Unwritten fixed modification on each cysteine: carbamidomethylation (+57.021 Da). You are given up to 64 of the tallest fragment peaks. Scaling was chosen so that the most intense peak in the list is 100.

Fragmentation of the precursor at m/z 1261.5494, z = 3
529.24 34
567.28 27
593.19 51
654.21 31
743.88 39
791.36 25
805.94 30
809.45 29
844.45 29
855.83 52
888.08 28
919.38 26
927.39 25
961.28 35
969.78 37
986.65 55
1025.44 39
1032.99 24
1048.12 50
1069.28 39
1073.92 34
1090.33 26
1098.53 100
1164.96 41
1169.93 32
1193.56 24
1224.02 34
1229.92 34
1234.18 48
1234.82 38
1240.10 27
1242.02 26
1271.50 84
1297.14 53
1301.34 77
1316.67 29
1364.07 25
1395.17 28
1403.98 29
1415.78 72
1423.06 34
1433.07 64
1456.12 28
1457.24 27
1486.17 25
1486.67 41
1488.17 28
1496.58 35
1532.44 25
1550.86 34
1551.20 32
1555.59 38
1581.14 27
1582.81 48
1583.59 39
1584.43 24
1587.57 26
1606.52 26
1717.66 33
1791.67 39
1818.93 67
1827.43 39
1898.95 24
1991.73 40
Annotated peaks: 593.19 (y5), 791.36 (y7 +PT), 919.38 (y8 +Q), 1090.33 (y11 +GGG), 1301.34 (y13 +PN), 1415.78 (y15 +GG), 1486.67 (y16 +A), 743.88 (y16++), 1587.57 (y17 +T), 1791.67 (y19 +GF), 969.78 (y20++ +F), 1224.02 (y36+++), 1069.28 (b10), 1271.50 (b12 +SD), 1991.73 (b18), 1098.53 (b20++ +GF), 1242.02 (b24++), 1403.98 (b28++), 1433.07 (b29++ +G), 1496.58 (b30++ +Q), 1717.66 (b34++), 1818.93 (b36++ +MA), 1395.17 (b28-H2O++)
Possible peptides: {"IGNSVFPGHCSDPTCSQFGFTAGGPNGGGQPTPM(+15.99)MAK": "65%", "IGNSVFPGHCSDPTCSQFGFTAGGPNGGGQPTPMM(+15.99)AK": "25%"}
The doubt is over which residue is modified.
Source protein: dolichyl-diphosphooligosaccharide--protein glycotransferase (AB1Y20_013171, A0AB34IKS8); Position in protein: 652-688

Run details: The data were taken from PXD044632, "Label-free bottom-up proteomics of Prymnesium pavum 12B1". Sample origin: Prymnesium parvum. Experimental condition: strain: 12B1; material: lyophilized cell pellet; extract: tryptic peptides (urea/SDS lysate). The digesting enzyme was trypsin. Spectra from Orbitrap Fusion, fragmentation method CID. Fragments were measured at unit resolution, so match them within 0.5 m/z.